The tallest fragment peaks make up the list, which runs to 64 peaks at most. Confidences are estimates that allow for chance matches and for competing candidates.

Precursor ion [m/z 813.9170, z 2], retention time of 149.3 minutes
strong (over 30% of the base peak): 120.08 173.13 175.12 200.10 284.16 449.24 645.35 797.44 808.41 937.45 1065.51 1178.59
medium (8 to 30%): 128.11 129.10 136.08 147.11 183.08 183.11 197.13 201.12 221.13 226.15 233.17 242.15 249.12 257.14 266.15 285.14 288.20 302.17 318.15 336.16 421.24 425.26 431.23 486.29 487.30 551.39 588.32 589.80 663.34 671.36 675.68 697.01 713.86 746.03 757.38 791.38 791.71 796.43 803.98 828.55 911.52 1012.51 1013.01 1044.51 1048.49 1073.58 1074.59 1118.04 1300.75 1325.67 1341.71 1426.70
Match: ISTFLQEYGYHLR
Certainty: 99%
Modifications: none; Theoretical neutral mass: 1625.8202 Da; Precursor error: -0.5 ppm; Matched intensity: 64%; Bonds covered: 12 of 12; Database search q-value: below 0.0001; Protein: DNA-directed RNA polymerase II subunit RPB2 (Polr2B, P08266); Protein's organism: Drosophila melanogaster; Precursor neutral mass: 1625.819 Da; Stretches of unproven order: none
Peak assignments: {"1065.51": "y_8", "937.45": "y_7", "1178.59": "y_9", "808.41": "y_6", "284.16": "b_3-H2O", "120.08": "Imm-F", "645.35": "y_5", "175.12": "y_1", "449.24": "b_4", "173.13": "a_2", "201.12": "b_2", "288.20": "y_2", "431.23": "b_4-H2O", "425.26": "y_3", "1325.67": "y_10", "221.13": "int(TF-CO)", "318.15": "int(STF-H2O)", "336.16": "int(STF)", "1048.49": "y_8-NH3", "713.86": "y_11^2+", "791.38": "y_6-NH3", "249.12": "int(TF)", "242.15": "int(LQ)", "421.24": "a_4", "588.32": "y_4", "589.80": "y_9^2+", "136.08": "Imm-Y", "302.17": "b_3", "757.38": "y_12^2+", "663.34": "y_10^2+", "183.11": "b_2-H2O"}

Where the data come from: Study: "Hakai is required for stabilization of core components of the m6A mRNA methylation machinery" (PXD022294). Organism of origin: Drosophila melanogaster. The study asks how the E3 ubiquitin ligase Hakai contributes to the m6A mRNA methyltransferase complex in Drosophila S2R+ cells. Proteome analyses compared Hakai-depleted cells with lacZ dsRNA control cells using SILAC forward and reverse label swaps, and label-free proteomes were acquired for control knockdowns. The sample: strain: S2R+; material: cells; genotype: control knockdown (lacZ dsRNA). Proteolysis was carried out with trypsin. Acquisition details: instrument Q Exactive Plus, fragmentation HCD.